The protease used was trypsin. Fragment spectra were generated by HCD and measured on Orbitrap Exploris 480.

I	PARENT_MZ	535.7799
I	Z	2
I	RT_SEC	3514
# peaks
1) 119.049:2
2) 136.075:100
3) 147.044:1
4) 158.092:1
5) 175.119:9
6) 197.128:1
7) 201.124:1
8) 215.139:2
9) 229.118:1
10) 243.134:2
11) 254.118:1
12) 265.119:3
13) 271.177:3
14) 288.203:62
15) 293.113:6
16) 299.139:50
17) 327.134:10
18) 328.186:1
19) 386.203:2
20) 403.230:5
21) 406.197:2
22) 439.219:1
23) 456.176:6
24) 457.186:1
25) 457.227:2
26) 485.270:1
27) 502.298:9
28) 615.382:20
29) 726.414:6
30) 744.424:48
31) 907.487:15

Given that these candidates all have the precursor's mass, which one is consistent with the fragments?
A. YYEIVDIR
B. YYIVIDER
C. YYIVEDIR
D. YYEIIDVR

The answer is A. Matched b and y ions by option: 9 for A, 4 for B, 6 for C and 7 for D.

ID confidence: secure, 99%
Matched peaks: y1 +R 175.119, y2 +I 288.203, y3 +D 403.230, y4 +V 502.298, y5 +I 615.382, y6 +E 744.424, y7 +Y 907.487, b2 +YY 327.134, b3 +E 456.176, y1-17 158.092, y2-17 271.177, y3-17 386.203, y4-17 485.270, y6-18 726.414, a2 299.139, internal-DI-28 201.124, internal-EI-28 215.139, internal-DI 229.118, internal-EI 243.134, internal-YE-28 265.119, internal-YE 293.113, internal-IVD 328.186, internal-YEI 406.197, internal-EIVD 457.227, imm. Y 136.075